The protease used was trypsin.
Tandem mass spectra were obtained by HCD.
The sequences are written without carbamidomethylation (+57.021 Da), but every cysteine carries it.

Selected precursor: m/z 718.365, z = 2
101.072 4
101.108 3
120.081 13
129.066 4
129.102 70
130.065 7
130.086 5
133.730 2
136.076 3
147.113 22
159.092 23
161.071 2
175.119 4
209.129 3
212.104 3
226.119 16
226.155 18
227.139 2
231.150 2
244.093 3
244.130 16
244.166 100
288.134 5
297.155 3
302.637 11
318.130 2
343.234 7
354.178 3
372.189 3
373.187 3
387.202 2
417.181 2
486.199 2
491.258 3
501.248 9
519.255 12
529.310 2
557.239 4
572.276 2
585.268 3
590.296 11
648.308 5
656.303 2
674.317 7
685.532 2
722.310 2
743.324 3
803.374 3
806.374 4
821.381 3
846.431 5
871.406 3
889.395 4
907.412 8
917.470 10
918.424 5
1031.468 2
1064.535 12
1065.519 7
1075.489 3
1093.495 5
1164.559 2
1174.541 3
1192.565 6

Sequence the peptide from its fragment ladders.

In neutral form, the 2+ precursor at m/z 718.365 has a mass of 1434.715 Da.

y-ion ladder, read starting at the C-terminus, from H2O plus a proton (19.018):
y1 147.113: +128.095 = K
y2 244.166: +97.053 = P
y3 343.234: +99.068 = V
y4 529.310: +186.076 = W
y 846.431: +317.121 = possibly M + W (order not shown)
y 917.470: +71.039 = A
y 1064.535: +147.065 = F
From the last y ion to the intact peptide (MH+): 371.19 = residues not identified by this step

The b series is read from the N-terminus and starts from a proton (1.007):
b 129.066: +128.059 = possibly Q, or A + G (order not shown)
b 244.093: +115.027 = D
b 372.189: +128.096 = K
b 519.255: +147.066 = F
b 590.296: +71.041 = A
b 806.374: +216.078 = possibly D + T, or E + S (order not shown)
b 907.412: +101.038 = T
b 1093.495: +186.083 = W
b 1192.565: +99.070 = V
End of the b ladder to MH+ - H2O: 225.15 = possibly K + P (order not shown)

Sequence with mass gaps: <gap 128.059>DKFA<gap 216.078>TWVPK.

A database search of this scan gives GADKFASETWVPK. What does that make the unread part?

GA weighs 128.059, for the gap of 128.059.
SE weighs 216.075, for the gap of 216.078.
Whole peptide: calculated 1434.714 Da, measured 1434.715.

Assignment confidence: high, 99%
Assignments: a2 at 101.072 | immonium K at 101.108 | immonium F at 120.081 | b2 at 129.066 | y1-H2O at 129.102 | y1-NH3 at 130.086 | y1 at 147.113 | immonium W at 159.092 | y2-H2O at 226.155 | y2-NH3 at 227.139 | b3 at 244.093 | internal DK at 244.130 | y2 at 244.166 | internal TW at 288.134 | internal SET at 318.130 | y3 at 343.234 | b4-H2O at 354.178 | b4 at 372.189 | internal TWV at 387.202 | a5 at 491.258 | b5-H2O at 501.248 | b5 at 519.255 | y4 at 529.310 | b6-H2O at 572.276 | b6 at 590.296 | b8 at 806.374 | y7 at 846.431 | b9-H2O at 889.395 | b9 at 907.412 | y8 at 917.470 | y9 at 1064.535 | b10-H2O at 1075.489 | b10 at 1093.495 | b11-H2O at 1174.541 | b11 at 1192.565